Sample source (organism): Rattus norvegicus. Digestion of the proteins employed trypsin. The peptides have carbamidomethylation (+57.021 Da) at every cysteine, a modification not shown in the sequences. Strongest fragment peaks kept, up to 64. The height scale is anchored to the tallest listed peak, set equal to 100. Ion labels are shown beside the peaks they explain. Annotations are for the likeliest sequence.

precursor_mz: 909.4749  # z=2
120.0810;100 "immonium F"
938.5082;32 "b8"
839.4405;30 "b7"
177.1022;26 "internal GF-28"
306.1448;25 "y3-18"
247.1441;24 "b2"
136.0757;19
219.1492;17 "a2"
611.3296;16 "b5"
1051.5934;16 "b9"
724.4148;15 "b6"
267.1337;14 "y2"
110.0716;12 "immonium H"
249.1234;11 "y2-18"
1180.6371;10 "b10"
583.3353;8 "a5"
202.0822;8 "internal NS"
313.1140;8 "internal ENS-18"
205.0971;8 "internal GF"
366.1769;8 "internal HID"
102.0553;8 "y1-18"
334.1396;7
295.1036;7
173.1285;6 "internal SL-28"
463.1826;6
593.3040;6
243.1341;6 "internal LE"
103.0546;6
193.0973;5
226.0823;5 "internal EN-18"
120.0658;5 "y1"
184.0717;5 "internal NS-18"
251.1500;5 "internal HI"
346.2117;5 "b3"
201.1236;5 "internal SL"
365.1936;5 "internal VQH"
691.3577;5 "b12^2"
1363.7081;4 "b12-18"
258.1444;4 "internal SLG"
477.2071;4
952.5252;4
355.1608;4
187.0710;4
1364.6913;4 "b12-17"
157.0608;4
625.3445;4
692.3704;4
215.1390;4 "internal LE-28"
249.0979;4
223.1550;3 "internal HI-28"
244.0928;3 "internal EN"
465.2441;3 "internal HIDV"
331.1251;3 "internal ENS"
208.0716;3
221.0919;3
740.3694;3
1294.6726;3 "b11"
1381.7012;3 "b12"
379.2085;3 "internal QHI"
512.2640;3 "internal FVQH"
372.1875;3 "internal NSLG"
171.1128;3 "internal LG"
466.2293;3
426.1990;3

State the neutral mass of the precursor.
With 1.00728 as the proton mass, (m/z − 1.00728) × 2 = 1816.935 Da.

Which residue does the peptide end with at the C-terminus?
It is threonine (T).

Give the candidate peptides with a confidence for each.
1. VFVQHIDVLENSLGFT, secure, 99%

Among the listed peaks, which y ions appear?
y1 and y2.

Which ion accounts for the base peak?
m/z 120.0810 = immonium F; the immonium ion of phenylalanine.

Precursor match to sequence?
We calculate m/z 909.4753, so the error is -0.4 ppm.

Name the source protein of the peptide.
Alpha-2u globulin (Obp3, Q63213), residues 59 to 74.